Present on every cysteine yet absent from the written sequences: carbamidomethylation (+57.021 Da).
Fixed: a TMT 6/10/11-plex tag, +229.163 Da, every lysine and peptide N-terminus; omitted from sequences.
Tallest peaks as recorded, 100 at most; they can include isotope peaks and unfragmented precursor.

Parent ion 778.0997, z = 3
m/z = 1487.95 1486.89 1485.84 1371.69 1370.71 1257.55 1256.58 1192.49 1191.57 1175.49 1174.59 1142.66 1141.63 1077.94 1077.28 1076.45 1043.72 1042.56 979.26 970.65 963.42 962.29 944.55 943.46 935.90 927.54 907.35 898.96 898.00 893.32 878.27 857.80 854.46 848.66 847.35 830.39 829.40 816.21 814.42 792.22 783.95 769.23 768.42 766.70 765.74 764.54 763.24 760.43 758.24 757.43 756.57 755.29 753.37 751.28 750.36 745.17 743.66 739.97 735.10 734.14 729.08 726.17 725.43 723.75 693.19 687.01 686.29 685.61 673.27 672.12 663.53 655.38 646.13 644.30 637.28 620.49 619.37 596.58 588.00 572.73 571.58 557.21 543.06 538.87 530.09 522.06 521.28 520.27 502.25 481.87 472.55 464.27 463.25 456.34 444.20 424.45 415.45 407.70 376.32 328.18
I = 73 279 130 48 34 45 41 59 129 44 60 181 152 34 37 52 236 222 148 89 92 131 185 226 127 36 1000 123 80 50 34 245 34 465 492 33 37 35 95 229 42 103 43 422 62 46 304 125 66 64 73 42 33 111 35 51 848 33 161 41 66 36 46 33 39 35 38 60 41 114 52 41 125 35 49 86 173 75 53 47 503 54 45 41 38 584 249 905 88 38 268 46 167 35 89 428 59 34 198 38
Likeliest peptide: LITSVAEVVN[Deamidated]NDPMVGSK (fairly confident) or LITSVAEVVNN[Deamidated]DPMVGSK (doubtful)
Localization is not certain.
Modified residues: deamidation on N10; Monoisotopic mass: 2331.2761 Da; Error: +0.5 ppm; Intensity explained: 62%; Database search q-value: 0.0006; Taxon: Mus musculus; Measured neutral mass: 2331.277 Da
Explained peaks (first sequence): y1 (376.32) | y6^2 (424.45) | b2 (456.34) | y2 (463.25) | y2+i (464.27) | y3-18 (502.25) | y3 (520.27) | y3+i (521.28) | b8^2 (522.06) | b9^2 (571.58) | y4 (619.37) | y4+i (620.49) | b4 (644.30) | y10^2 (646.13) | b5-18 (725.43) | b12^2 (743.66) | y5 (750.36) | b13^2 (792.22) | b6 (814.42) | y6-18 (829.40) | y6 (847.35) | b14-18^2 (848.66) | b14^2 (857.80) | b15-18^2 (898.00) | b15^2 (907.35) | b16^2 (935.90) | b7 (943.46) | b17^2 (979.26) | b8 (1042.56) | y8 (1076.45) | y8+i (1077.28) | b9 (1141.63) | y9 (1191.57) | y9+i (1192.49) | b11 (1370.71) | y11-18 (1371.69) | b12 (1485.84)

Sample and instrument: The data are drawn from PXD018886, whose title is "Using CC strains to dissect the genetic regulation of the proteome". The sample was obtained from Mus musculus. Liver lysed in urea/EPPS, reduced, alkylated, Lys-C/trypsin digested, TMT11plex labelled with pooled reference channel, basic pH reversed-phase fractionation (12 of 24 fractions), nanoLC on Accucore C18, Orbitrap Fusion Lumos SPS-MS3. Recorded for this sample: material: liver; strain: Collaborative Cross inbred strains (mixed); mixed: 10 Collaborative Cross mice of both sexes plus pooled reference channel. Protease used: trypsin. Note that the data were acquired on Orbitrap Fusion Lumos with CID fragmentation. Fragments were measured at unit resolution, so match them within 0.5 m/z.